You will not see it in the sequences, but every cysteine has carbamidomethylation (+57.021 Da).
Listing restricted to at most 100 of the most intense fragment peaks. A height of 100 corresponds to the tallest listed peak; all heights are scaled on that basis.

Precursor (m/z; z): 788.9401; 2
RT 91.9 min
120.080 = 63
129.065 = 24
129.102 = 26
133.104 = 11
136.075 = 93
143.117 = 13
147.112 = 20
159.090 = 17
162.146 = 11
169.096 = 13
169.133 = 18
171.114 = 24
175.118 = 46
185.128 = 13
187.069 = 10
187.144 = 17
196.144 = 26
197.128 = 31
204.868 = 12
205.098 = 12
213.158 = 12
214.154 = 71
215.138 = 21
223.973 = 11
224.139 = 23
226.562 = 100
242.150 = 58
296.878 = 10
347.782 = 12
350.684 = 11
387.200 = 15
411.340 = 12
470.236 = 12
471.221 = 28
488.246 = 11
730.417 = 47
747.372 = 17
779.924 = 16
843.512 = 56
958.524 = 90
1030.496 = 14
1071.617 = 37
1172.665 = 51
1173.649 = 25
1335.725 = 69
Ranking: {"QIYTLDLGALVAGSR": "weak, 50%", "QLYTLDLGALVAGSR": "weak, 50%"}
Mass alone cannot separate the I and L versions.
Precursor neutral mass: 1575.866 Da
Peak annotations (first sequence): 175.118 y1, 730.417 y8, 843.512 y9, 958.524 y10, 1071.617 y11, 1172.665 y12, 1335.725 y13, 242.150 b2, 224.139 b2-18, 387.200 b3-18, 488.246 b4-18, 214.154 a2, 779.924 precursor-18^2, 129.065 GA internal, 143.117 LG-28 internal, 171.114 LG internal, 185.128 AL internal, 187.144 TL-28 internal, 197.128 TL-18 internal, 213.158 LV internal, 215.138 TL internal, 136.075 Imm-Y

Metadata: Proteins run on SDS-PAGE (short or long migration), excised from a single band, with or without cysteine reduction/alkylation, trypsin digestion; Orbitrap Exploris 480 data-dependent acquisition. Sample details: material: tomb wall material. Digestion: trypsin. The instrument was Orbitrap Exploris 480.